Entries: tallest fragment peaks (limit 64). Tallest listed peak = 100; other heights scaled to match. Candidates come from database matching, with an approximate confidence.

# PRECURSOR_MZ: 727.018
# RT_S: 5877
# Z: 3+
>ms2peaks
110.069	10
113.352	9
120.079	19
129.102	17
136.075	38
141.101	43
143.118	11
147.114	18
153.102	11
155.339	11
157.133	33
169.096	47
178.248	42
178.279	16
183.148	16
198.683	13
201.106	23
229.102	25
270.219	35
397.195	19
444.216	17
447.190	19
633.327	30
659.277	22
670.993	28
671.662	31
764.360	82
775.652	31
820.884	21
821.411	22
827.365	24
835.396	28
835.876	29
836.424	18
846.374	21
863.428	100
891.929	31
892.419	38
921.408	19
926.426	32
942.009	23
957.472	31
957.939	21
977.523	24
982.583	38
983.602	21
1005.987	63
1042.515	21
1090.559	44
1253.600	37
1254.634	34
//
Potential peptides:
  PAPMISDDVYNIVMENKDK (prob. 99%)
Modified residues: none
Calculated mass: 2178.0337 Da
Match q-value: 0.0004
Precursor neutral mass: 2178.032 Da
Order not fixed by the main ion series: P1-A2, S6-D8, N11-I12, E15-D18
Ions assigned: y1-H2O at 129.10; imm(Y) at 136.08; a2 at 141.10; y1 at 147.11; b2 at 169.10; int PM-CO at 201.11; int PM at 229.10; b4 at 397.20; int MISD at 447.19; y5 at 633.33; int PMISDD at 659.28; y17 3+ at 670.99; y6 at 764.36; b8 at 827.37; y14 2+ at 835.40; y7 at 863.43; y15 2+ at 891.93; b9 at 926.43; y16 2+ at 957.47; y17 2+ at 1005.99; y9 at 1090.56; y10 at 1253.60

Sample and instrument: Recorded for this sample: organism: Saccharomyces cerevisiae. Peptides were produced with trypsin as the protease. The spectra were recorded with HCD fragmentation.